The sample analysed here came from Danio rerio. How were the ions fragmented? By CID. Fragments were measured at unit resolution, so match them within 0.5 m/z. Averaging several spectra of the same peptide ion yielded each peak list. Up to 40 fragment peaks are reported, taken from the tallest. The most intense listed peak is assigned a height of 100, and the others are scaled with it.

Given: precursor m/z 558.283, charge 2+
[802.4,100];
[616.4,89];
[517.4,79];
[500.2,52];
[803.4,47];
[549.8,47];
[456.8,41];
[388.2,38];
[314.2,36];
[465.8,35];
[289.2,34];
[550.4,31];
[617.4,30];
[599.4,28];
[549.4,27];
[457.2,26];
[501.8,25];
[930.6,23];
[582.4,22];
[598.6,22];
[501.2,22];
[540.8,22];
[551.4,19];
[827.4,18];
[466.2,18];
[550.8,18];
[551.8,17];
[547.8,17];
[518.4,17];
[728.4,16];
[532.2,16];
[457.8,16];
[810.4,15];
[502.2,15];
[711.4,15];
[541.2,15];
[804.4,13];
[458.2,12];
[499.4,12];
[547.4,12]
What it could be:
1. NAQWVEVGGR (0.99)
Mods: none; Elemental formula: C48H74N16O15; Monoisotopic mass: 1114.5520 Da; Explained intensity: 65%; Bond coverage: 6 of 9; Residues the ladder does not order: N1-A2, G8-R10
Peak labels: 289.2 = y3; 388.2 = y4; 517.4 = y5; 616.4 = y6; 802.4 = y7; 930.6 = y8; 465.8 = y8++; 314.2 = b3; 500.2 = b4; 599.4 = b5; 728.4 = b6; 827.4 = b7; 499.4 = y5-H2O; 582.4 = b5-NH3; 711.4 = b6-NH3; 810.4 = b7-NH3; 549.4 = p-H2O++; 501.2 = b4 M+1; 518.4 = y5 M+1; 617.4 = y6 M+1; 803.4 = y7 M+1